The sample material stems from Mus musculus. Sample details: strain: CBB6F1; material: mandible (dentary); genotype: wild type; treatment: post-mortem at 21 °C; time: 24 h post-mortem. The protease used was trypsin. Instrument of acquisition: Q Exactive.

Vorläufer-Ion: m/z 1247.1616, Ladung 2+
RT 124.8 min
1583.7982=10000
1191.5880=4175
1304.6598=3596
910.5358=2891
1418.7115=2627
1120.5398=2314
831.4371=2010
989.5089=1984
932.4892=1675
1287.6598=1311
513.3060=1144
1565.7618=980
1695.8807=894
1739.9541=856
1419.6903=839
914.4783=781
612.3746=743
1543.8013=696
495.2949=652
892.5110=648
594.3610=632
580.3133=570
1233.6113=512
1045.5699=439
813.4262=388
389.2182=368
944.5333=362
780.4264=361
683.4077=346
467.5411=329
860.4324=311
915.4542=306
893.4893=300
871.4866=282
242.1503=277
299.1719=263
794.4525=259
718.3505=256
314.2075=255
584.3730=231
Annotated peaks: 1583.7982 y15; 314.2075 b3 +SLL; 513.3060 b5 +QA; 612.3746 b6 +V; 683.4077 b7 +A; 910.5358 b9 +NL; 1120.5398 y11-H2O; 1565.7618 y15-H2O; 932.4892 y18-H2O²⁺; 495.2949 b5-H2O; 594.3610 b6-H2O; 780.4264 b8-NH3; 242.1503 LQ internal; 299.1719 QAV internal; 389.2182 PYK internal
Rank 1: SLLQAVANLPYKGGNTLTGMALNF - 60%